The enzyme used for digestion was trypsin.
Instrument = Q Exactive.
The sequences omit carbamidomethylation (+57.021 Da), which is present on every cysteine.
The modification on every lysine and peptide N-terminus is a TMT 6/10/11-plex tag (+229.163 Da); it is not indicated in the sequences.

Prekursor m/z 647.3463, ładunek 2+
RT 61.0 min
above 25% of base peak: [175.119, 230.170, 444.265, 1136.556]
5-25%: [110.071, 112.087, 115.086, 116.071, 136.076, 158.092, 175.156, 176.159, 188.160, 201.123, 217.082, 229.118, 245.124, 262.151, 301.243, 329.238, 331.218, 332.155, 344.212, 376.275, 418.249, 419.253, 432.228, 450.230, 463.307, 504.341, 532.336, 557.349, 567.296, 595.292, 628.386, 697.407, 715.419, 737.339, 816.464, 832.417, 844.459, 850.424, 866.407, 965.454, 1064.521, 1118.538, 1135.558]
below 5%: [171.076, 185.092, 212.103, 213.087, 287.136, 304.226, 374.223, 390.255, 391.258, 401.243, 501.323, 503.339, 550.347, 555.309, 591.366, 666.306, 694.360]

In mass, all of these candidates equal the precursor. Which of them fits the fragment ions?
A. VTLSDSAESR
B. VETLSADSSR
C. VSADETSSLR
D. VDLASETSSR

D. Series b and y, matched ions: 4 for A, 4 for B, 4 for C and 13 for D.

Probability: 99%
Identified fragments: 112.087 is immonium R-NH3; 158.092 is y1-NH3; 175.119 is y1; 230.170 is tag ion; 245.124 is y2-NH3; 262.151 is y2; 301.243 is a1; 329.238 is b1; 332.155 is y3-NH3; 444.265 is b2; 450.230 is y4; 557.349 is b3; 628.386 is b4; 666.306 is y6; 697.407 is b5-H2O; 715.419 is b5; 737.339 is y7; 816.464 is a6; 832.417 is y8-H2O; 844.459 is b6; 850.424 is y8; 965.454 is y9